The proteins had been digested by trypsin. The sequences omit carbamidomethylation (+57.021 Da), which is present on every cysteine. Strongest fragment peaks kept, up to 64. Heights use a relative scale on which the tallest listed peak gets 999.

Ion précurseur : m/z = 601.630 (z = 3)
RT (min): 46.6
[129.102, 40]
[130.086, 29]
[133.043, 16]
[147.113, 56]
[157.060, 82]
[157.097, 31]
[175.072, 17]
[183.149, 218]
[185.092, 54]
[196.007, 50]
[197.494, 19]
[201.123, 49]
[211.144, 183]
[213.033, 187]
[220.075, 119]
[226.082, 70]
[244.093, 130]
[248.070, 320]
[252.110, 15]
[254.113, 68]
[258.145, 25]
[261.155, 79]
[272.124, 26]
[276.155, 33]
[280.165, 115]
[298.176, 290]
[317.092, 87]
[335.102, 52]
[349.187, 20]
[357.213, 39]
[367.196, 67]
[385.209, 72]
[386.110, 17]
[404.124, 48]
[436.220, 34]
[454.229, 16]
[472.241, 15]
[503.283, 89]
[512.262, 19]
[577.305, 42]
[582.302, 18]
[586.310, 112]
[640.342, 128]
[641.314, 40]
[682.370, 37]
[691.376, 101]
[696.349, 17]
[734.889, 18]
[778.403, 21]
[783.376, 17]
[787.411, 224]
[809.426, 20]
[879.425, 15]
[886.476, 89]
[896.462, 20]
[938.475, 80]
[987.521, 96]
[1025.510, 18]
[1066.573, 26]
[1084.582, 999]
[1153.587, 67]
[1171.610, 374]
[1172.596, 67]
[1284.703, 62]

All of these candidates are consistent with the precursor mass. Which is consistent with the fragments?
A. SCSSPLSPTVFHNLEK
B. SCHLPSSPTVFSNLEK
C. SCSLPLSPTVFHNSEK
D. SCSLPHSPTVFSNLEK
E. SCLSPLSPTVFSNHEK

SCSSPLSPTVFHNLEK (A).

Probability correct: 99%
Explained peaks: y_9 1084.582 | y_10 1171.610 | b_2 248.070 | SPL internal 298.176 | y_6 787.411 | PL-28 internal 183.149 | PL internal 211.144 | y_5 640.342 | a_2 220.075 | SPL-18 internal 280.165 | y_10^2 586.310 | y_12^2 691.376 | y_8 987.521 | y_4 503.283 | y_7 886.476 | b_3-18 317.092 | SS-18 internal 157.060 | y_6-18^2 385.209 | SSP-18 internal 254.113 | y_10-18 1153.587 | y_11 1284.703 | y_1 147.113 | SP internal 185.092 | b_3 335.102 | LS internal 201.123 | b_4-18 404.124 | y_10-18^2 577.305 | y_1-18 129.102 | y_12-18^2 682.370 | y_2 276.155 | SP-28 internal 157.097 | y_1-17 130.086 | SSP internal 272.124 | y_9-18 1066.573 | y_2-18 258.145 | y_14^2 778.403 | FHNL internal 512.262 | PTVFH internal 582.302 | y_13^2 734.889 | PTVFHN internal 696.349 | SS internal 175.072 | immonium C(cam) 133.043 | HN internal 252.110